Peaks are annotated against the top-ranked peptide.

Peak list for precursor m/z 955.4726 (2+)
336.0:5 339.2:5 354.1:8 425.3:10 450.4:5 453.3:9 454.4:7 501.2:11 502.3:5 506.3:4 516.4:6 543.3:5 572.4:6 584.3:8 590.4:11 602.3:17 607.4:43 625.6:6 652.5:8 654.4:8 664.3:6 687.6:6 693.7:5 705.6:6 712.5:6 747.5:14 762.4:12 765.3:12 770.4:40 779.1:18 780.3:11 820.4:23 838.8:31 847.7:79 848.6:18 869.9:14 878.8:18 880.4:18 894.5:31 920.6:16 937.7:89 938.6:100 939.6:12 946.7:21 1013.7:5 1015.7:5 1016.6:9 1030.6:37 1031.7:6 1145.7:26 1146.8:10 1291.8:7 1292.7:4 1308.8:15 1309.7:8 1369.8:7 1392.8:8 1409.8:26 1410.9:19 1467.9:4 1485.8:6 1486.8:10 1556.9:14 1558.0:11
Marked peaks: [(425.3, "y4"), (652.5, "y6"), (894.5, "y8"), (1030.6, "y9"), (1145.7, "y10"), (1308.8, "y11"), (1409.8, "y12"), (705.6, "y12^2+"), (1556.9, "y13"), (779.1, "y13^2+"), (847.7, "y14^2+"), (354.1, "b3"), (501.2, "b4"), (602.3, "b5"), (765.3, "b6"), (880.4, "b7"), (1016.6, "b8"), (1485.8, "b12"), (762.4, "y7-H2O"), (1013.7, "y9-NH3"), (1291.8, "y11-NH3"), (1392.8, "y12-NH3"), (584.3, "b5-H2O"), (747.5, "b6-H2O"), (946.7, "parent-H2O^2+"), (1031.7, "y9 M+1"), (1146.8, "y10 M+1"), (1292.7, "y11-NH3 M+1"), (1309.7, "y11 M+1"), (1410.9, "y12 M+1"), (1558.0, "y13 M+1")]
Possible identities:
#1 SEHFTYDK[+8.0142]NQQVNGVK[+8.0142] (firm)
PTMs: a heavy SILAC label on K8 and a heavy SILAC label on K16 | Intensity explained: 47% | Bonds covered: 9 of 15 | From protein: Aerobic glycerol-3-phosphate dehydrogenase (glpD, Q99UH2) | Protein positions: 194-209 | Species: Staphylococcus aureus | Order not shown by the fragments: S1-E2, N9-Q10, Q11-V12, N13-K16

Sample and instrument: Taxon: Staphylococcus aureus subsp. aureus str. Newman. The sample was digested using trypsin. Fragments were measured at unit resolution, so match them within 0.5 m/z.